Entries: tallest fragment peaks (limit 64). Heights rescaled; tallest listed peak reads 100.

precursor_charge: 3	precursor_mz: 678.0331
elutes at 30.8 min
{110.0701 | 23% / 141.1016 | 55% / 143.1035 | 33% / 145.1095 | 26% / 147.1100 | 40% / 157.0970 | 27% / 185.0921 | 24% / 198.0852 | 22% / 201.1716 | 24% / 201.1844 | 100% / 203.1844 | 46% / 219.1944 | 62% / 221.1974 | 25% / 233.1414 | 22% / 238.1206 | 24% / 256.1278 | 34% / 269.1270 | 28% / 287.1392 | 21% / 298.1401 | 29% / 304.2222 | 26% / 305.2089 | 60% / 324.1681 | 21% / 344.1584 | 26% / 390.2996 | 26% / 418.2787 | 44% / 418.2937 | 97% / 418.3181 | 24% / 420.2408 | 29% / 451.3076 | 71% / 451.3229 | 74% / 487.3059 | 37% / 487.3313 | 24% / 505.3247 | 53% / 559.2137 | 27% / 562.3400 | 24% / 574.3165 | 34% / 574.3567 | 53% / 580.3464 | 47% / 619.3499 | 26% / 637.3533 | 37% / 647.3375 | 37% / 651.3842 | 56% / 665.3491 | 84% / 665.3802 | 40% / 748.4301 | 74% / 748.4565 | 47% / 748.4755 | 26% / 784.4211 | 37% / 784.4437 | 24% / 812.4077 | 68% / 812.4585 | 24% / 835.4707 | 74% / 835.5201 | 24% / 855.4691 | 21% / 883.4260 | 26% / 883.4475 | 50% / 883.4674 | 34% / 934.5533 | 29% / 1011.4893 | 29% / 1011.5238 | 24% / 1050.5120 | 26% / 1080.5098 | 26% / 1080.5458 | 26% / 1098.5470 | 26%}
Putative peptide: [+304.2054]-LSC[+57.0215]FAQSVSPAEK[+304.2054] [very strong, 99%]
Molecular formula: C75[13C]14H146N22[15N]2O27S
Error: -7.2 ppm
Explained intensity: 34%
Bond coverage: 9 of 12
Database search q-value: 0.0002
Protein's organism: Rattus norvegicus
Peaks accounted for: 256.1278 is internal SPA, 298.1401 is internal PAE, 305.2089 is whole tag, 390.2996 is a1, 418.2937 is b1, 451.3229 is y1, 505.3247 is b2, 562.3400 is y2-H2O, 637.3533 is a3, 647.3375 is b3-H2O, 665.3491 is b3, 748.4565 is y4, 835.4707 is y5, 855.4691 is a5, 883.4674 is b5, 934.5533 is y6, 1011.5238 is b6, 1080.5458 is b7-H2O, 1098.5470 is b7

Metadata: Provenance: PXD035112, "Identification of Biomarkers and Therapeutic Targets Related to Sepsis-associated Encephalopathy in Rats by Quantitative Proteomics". The origin of the sample is Rattus norvegicus. The sample: strain: Sprague-Dawley; material: whole brain tissue; time: 24 h after surgery; mixed groups: cecal ligation and puncture sepsis and sham surgery. Proteolytic enzyme: trypsin. MS used: TripleTOF 5600.